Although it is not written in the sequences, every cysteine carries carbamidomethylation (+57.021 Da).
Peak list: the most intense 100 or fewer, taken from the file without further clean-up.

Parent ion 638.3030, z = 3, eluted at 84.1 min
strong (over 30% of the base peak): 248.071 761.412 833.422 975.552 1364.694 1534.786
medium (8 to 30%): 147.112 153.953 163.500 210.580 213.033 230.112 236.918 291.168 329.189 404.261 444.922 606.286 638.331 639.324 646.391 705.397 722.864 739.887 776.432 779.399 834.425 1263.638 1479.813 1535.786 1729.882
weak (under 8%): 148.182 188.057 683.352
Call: SCMGLTGCATIDELRTK [confident]
Mods: only the fixed ones
Formula: C76H133N23O28S3
Calculated mass: 1911.8853 Da
Mass error: +1.0 ppm
Matched intensity: 54%
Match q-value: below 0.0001
Neutral mass: 1911.887 Da
Stretches of unproven order: S1-C2, G4-L5, G7-A9, T10-I11, E13-L14, R15-T16
Peak identities: 147.112 y1, 404.261 y3, 646.391 y5, 761.412 y6, 975.552 y8, 1263.638 y11, 1364.694 y12, 1534.786 y14, 833.422 y15++, 248.071 b2, 1535.786 y14 iso1

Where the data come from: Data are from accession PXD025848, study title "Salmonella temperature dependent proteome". Biological source: Salmonella enterica subsp. enterica serovar Typhimurium str. 14028S. The study examines how Salmonella Typhimurium adapts its proteome to growth outside the host, combining nutrient-rich (LB) or minimal (PCN) medium with growth temperatures from 8 °C to 37 °C. Whole-cell lysates of wild-type cultures at late-log phase were analysed by label-free quantification, with three biological replicates per condition. Each lower temperature was compared with 37 °C in the same medium. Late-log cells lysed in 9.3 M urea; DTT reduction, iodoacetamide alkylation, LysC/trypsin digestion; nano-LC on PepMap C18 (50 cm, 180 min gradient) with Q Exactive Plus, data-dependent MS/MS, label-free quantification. The sample: strain: 14028s (NCTC 12023); genotype: wild type; material: whole cell lysate; treatment: growth temperature 20 °C; medium: LB medium. Digestion protease: trypsin.